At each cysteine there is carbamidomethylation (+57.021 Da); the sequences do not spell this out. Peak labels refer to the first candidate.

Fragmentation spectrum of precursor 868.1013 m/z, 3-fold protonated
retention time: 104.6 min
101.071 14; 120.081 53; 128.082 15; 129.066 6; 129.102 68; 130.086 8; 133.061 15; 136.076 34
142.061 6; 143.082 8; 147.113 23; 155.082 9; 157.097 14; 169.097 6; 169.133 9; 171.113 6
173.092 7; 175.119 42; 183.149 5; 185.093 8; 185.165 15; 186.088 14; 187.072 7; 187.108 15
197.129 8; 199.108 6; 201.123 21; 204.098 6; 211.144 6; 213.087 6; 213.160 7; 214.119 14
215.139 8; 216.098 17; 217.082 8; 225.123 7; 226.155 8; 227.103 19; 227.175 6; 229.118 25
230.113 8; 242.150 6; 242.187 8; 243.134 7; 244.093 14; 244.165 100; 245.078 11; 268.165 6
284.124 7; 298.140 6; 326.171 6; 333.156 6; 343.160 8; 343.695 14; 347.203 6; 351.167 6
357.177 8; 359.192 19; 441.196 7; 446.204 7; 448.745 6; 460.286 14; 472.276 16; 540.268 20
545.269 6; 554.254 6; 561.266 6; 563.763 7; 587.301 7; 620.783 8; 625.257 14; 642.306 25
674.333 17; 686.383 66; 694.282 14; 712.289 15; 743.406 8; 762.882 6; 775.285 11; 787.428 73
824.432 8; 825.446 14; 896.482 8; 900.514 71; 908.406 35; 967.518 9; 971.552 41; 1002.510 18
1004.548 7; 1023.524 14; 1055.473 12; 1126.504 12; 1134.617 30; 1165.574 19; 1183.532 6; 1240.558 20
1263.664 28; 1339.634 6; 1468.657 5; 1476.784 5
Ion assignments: 175.119 y1; 347.203 y3; 460.286 y4; 686.383 y6; 343.695 y6 2+; 787.428 y7; 900.514 y8; 971.552 y9; 1134.617 y10; 1263.664 y11; 1476.784 y14; 625.257 b6; 712.289 b7; 908.406 b9; 1055.473 b10; 1126.504 b11; 563.763 b11 2+; 1183.532 b12; 1240.558 b13; 620.783 b13 2+; 1339.634 b14; 1468.657 b15; 694.282 b7-H2O; 101.071 AG-CO internal; 129.066 AG internal; 129.102 GV-CO internal; 155.082 AT-H2O internal; 157.097 GV internal; 169.097 VS-H2O internal; 169.133 PV-CO internal; 171.113 TP-CO internal; 173.092 AT internal; 185.093 SP internal; 186.088 AGG internal; 187.108 VS internal; 197.129 PV internal; 199.108 TP internal; 201.123 VE-CO internal; 214.119 GGV internal; 215.139 IT internal; 217.082 DT internal; 225.123 EI-H2O internal; 227.103 PE internal; 229.118 VE internal; 243.134 EI internal; 333.156 FAGG internal; 343.160 GGVE internal; 120.081 immonium F; 136.076 immonium Y
Peptide: N[+0.9840]HDTGVSPVFAGGVEYAITPEIATR, probability 95%
PTMs: deamidation on N1
Calculated monoisotopic mass: 2601.2711 Da
Share of listed intensity explained: 61%
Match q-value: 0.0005
Observed mass: 2601.282 Da
Order taken from the database: N1-V6, P8-V9, P20-E21, A23-T24

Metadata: Digestion was done with trypsin. The instrument in this experiment was Q Exactive HF.